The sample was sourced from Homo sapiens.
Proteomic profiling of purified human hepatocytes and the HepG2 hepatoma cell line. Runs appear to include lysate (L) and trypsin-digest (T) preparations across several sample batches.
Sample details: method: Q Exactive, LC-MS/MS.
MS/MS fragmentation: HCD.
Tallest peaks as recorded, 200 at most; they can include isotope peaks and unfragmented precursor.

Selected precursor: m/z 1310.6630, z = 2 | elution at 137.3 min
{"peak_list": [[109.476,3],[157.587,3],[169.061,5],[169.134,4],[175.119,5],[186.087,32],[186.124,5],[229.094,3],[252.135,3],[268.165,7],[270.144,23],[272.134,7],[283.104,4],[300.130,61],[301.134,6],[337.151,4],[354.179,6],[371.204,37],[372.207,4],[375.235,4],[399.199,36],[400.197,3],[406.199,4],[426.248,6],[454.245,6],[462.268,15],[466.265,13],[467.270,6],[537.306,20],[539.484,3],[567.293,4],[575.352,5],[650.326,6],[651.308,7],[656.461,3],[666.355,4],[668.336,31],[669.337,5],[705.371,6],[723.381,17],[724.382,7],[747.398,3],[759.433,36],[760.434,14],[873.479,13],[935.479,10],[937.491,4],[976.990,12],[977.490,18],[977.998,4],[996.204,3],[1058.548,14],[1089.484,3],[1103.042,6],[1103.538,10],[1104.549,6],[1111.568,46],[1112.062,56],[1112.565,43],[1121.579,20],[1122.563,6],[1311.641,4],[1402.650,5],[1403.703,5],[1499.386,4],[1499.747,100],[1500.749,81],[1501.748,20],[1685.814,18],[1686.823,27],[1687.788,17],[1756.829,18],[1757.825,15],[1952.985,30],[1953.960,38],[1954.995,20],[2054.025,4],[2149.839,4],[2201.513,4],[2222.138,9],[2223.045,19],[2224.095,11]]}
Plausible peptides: {"ANNVPATPVAWPSQEGQNPSLSSIR": "confident"}
Modified residues: none
Formula: C113H178N34O38
Precursor mass error: +2.8 ppm
Bonds covered: 14 of 24
Protein match: Carbamoyl-phosphate synthase [ammonia], mitochondrial (CPS1, P31327)
Measured neutral mass: 2619.311 Da
Assigned peaks: 1499.747 (y14), 1500.749 (y14 13C), 300.130 (b3), 1112.062 (y21 2+ 13C), 1111.568 (y21 2+), 1112.565 (y21 2+ 13C2), 371.204 (a4), 759.433 (y7), 399.199 (b4), 186.087 (b2), 668.336 (b7), 1952.985 (y18), 1686.823 (y15 13C), 270.144 (internal-PAT), 1121.579 (b11), 1501.748 (y14 13C2), 537.306 (internal-PATPVA), 977.490 (y18 2+ 13C), 1685.814 (y15), 462.268 (y4), 760.434 (y7 13C), 1058.548 (y10), 466.265 (internal-PATPV), 873.479 (y8), 976.990 (y18 2+), 1103.538 (y21-NH3 2+ 13C), 2222.138 (y21), 651.308 (b7-NH3), 272.134 (a3), 268.165 (internal-VPA), 1103.042 (y21-NH3 2+), 301.134 (b3 13C), 454.245 (internal-PVAW), 650.326 (b7-H2O), 467.270 (internal-PATPV 13C), 575.352 (y5), 669.337 (b7 13C), 175.119 (y1), 169.061 (b2-NH3), 372.207 (a4 13C), 375.235 (y3), 2054.025 (y19), 283.104 (b3-NH3), 567.293 (b6), 977.998 (y18 2+ 13C2), 229.094 (internal-NN), 252.135 (internal-PAT-H2O)